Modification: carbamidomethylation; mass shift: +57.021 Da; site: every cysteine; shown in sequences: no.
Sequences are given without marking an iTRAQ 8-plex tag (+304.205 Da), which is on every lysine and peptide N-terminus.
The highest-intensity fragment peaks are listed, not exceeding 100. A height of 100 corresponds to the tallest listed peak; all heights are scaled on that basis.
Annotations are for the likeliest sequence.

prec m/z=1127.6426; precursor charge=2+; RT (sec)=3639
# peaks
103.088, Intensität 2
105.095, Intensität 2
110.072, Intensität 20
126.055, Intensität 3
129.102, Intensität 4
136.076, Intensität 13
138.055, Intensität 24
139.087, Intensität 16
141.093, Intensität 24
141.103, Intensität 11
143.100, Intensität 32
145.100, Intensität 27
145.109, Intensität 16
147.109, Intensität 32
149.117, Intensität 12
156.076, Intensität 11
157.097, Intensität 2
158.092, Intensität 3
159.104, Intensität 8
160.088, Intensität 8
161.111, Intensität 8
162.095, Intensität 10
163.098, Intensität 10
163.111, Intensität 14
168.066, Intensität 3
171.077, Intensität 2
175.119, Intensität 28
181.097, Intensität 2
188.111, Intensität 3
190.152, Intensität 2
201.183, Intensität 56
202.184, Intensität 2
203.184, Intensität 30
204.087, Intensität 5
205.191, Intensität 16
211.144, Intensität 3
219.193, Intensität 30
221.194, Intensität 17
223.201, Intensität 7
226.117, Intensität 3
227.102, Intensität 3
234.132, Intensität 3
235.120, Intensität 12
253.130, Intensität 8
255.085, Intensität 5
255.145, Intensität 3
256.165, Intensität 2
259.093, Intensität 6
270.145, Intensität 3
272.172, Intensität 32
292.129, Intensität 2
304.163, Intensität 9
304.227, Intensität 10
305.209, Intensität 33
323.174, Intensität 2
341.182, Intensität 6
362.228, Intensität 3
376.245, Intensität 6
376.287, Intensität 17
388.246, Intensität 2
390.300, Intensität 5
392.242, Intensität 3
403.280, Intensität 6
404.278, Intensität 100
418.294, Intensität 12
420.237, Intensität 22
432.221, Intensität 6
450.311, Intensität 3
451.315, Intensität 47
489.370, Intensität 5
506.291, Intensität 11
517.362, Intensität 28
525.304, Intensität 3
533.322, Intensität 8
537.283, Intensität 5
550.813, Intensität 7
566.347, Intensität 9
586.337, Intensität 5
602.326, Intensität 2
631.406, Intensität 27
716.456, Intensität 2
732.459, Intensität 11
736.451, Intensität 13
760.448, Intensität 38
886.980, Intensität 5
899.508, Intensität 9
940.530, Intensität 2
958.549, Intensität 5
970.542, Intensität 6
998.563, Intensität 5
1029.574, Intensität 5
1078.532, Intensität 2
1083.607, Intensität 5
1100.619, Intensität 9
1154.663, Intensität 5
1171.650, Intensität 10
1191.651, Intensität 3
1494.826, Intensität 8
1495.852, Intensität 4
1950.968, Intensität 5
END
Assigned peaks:
- y1, 451.315
- y2, 566.347
- y4, 736.451
- y5, 899.508
- y6, 970.542
- y8, 1154.663
- y12, 1494.826
- b1, 404.278
- b2, 517.362
- b3, 631.406
- b4, 760.448
- b6, 958.549
- b7, 1029.574
- b8, 1100.619
- b9, 1171.650
- b6-H2O, 940.530
- b8-NH3, 1083.607
- a1, 376.287
- a2, 489.370
- internal AAL, 256.165
- internal PTA, 270.145
- internal AYG, 292.129
- internal PTAA, 341.182
- imm Y, 136.076
- tag ion, 305.209
Interpretation: VINEPTAAALAYGLDK 99%
Elemental formula: C88[13C]14H168N24[15N]2O30; Calculated monoisotopic mass: 2253.2830 Da; Mass error: -5.5 ppm; Cleavages seen: 13 of 15; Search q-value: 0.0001; Protein's organism: Homo sapiens; Observed mass: 2253.271 Da

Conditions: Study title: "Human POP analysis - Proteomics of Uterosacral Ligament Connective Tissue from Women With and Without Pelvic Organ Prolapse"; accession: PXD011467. This sample is of Homo sapiens origin. The sample: material: uterosacral ligament connective tissue. Proteolysis: trypsin. Which instrument? Q Exactive.